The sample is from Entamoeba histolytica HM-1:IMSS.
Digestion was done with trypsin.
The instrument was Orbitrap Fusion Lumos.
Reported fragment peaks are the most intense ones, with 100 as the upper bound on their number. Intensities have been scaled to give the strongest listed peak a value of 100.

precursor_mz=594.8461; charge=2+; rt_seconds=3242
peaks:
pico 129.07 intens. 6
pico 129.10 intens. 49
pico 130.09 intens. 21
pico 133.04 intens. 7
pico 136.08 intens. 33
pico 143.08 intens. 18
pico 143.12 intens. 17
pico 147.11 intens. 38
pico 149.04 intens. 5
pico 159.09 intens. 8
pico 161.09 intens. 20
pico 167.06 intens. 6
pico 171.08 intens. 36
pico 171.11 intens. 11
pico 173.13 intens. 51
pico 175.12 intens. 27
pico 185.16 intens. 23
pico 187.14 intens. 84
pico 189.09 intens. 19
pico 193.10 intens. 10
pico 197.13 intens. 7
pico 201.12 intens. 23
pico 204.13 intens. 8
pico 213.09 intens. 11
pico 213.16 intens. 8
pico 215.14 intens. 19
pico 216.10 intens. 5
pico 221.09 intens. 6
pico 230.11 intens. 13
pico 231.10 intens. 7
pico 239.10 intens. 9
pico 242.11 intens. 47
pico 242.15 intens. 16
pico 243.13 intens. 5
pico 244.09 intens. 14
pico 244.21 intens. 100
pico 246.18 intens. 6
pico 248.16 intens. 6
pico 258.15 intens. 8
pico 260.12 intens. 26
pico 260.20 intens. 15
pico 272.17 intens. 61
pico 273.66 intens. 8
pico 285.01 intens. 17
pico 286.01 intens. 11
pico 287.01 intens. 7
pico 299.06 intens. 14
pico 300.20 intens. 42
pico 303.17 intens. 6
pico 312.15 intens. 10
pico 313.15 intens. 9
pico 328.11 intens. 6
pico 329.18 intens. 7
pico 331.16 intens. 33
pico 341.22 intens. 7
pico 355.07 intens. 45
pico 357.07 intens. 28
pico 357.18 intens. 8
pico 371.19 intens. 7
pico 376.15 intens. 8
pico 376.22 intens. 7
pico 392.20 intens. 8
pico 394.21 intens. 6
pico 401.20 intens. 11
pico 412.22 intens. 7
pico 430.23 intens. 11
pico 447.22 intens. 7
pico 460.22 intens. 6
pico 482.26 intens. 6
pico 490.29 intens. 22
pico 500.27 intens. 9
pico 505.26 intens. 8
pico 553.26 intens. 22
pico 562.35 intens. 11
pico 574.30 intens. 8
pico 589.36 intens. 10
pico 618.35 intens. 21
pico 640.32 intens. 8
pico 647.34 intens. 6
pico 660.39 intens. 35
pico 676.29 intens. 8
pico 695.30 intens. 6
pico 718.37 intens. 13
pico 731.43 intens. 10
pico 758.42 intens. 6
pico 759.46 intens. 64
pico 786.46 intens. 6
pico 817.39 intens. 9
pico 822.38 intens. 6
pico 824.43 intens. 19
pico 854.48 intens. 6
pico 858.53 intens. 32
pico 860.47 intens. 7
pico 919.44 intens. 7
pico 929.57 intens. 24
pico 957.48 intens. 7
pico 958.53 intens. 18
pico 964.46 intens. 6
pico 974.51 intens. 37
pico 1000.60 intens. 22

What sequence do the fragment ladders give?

Given a precursor m/z of 594.8461 and a charge of 2+, the neutral mass equals 1187.678 Da.

We read the y series from the C-terminus, starting from water plus a proton (19.018):
y1 147.11: +128.09 = K
y2 260.20: +113.09 = L/I
y4 490.29: +230.09 = maybe E + T, or M + V; order not shown
y5 589.36: +99.07 = V
y6 660.39: +71.03 = A
y7 759.46: +99.07 = V
y8 858.53: +99.07 = V
y9 929.57: +71.04 = A
y10 1000.60: +71.03 = A
From the end of the y ladder to the whole peptide (MH+): 188.08 = maybe S + T; order not shown

b ions: N-terminus first, starting mass one proton (1.007):
b2 189.09: +188.08 = maybe S + T; order not shown
b3 260.12: +71.03 = A
b4 331.16: +71.04 = A
b5 430.23: +99.07 = V

Together the steps give <188.08>AAVVAV<230.09>LK, with each open stretch written as its mass. L stands for leucine or isoleucine, which have the same mass.

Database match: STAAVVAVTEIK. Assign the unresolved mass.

188.08 = ST (calculated 188.080)
230.09 = TE (calculated 230.090)
The peptide's calculated mass is 1187.676 Da.

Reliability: 0.99
Fragment annotation: [(147.11, "y1 +K"), (260.20, "y2 +I"), (490.29, "y4 +TE"), (589.36, "y5 +V"), (660.39, "y6 +A"), (759.46, "y7 +V"), (858.53, "y8 +V"), (929.57, "y9 +A"), (1000.60, "y10 +A"), (189.09, "b2 +ST"), (260.12, "b3 +A"), (331.16, "b4 +A"), (430.23, "b5 +V"), (129.10, "y1-18"), (130.09, "y1-17"), (171.08, "b2-18"), (242.11, "b3-18"), (313.15, "b4-18"), (412.22, "b5-18"), (161.09, "a2"), (303.17, "a4"), (242.15, "internal-AAV"), (341.22, "internal-AAVV"), (401.20, "internal-AVTE")]